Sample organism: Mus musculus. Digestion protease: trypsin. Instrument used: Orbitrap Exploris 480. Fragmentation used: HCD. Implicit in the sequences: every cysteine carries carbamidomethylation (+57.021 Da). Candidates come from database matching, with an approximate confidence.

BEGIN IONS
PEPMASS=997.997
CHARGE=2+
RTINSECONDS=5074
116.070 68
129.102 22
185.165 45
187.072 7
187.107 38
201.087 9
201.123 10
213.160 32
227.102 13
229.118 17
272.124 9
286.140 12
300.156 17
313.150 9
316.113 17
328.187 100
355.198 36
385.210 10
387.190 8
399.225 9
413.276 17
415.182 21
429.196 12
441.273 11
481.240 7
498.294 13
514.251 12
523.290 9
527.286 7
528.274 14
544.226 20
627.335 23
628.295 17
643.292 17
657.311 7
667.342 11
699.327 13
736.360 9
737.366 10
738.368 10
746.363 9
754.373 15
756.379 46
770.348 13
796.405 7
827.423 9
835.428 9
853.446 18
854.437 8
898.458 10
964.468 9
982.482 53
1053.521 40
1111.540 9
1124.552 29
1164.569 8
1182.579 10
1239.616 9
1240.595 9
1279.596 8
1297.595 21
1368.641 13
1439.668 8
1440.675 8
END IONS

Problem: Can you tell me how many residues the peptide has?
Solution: 20 residues.

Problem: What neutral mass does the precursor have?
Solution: 1993.979 Da, which is the difference m/z − 1.00728 multiplied by 2.

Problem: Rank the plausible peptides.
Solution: IVDLGEEPEKPAGSSVEAAP
P(correct): 0.99

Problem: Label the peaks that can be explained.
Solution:
y1: 116.07
y2: 187.11
y4: 387.19
y13: 1239.62
b2: 213.16
b3: 328.19
b4: 441.27
b5: 498.29
b6: 627.34
b7: 756.38
b9: 982.48
y8-H2O: 699.33
y12-H2O: 1124.55
b7-H2O: 738.37
b8-H2O: 835.43
b9-H2O: 964.47
b15-H2O 2+: 746.36
b16-NH3 2+: 796.41
a2: 185.17
a4: 413.28
int. GE: 187.07
int. EA: 201.09
int. DL-CO: 201.12
int. EP: 227.10
int. DL: 229.12
int. EAA: 272.12
int. DLG: 286.14
int. LGE: 300.16
int. PAGS: 313.15
int. GEE: 316.11
int. PEK: 355.20
int. VDLG: 385.21
int. DLGE: 415.18
int. LGEE: 429.20
int. PEKPA: 523.29

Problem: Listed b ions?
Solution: b2, b3, b4, b5, b6, b7 and b9.

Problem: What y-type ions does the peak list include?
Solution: y1, y2, y4 and y13.

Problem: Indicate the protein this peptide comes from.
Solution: Tripartite motif-containing protein 16 (Trim16, Q99PP9), residues 537 to 556.

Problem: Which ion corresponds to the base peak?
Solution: The ion b3 gives the peak at m/z 328.187; it corresponds to the first 3 residues (IVD), charge 1+.